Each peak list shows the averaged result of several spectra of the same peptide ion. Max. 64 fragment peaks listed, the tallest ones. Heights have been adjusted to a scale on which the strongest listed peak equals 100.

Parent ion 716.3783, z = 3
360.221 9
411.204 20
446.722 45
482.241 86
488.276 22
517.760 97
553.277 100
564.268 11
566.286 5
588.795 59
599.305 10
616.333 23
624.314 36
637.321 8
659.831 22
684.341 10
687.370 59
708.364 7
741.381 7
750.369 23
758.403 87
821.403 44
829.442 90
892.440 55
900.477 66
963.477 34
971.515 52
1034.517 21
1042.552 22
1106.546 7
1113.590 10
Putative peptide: APASPASPAAAAAAAAAAAAQQAAAK
Est. probability: 0.99
Alternatives: none
PTMs: none | Cleavages seen: 14 of 25 | Stretches of unproven order: A1-A9, A23-K26
Fragment ions: 360.221 = y(4), 488.276 = y(5), 564.268 = b(7)-H2O, 599.305 = y(6)-NH3, 616.333 = y(6), 687.370 = y(7), 741.381 = y(8)-NH3, 750.369 = b(9), 758.403 = y(8), 821.403 = b(10), 829.442 = y(9), 892.440 = b(11), 900.477 = y(10), 963.477 = b(12), 971.515 = y(11), 1034.517 = b(13), 1042.552 = y(12), 1113.590 = y(13)

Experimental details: This sample is of Zea mays origin. Frag. method: CID.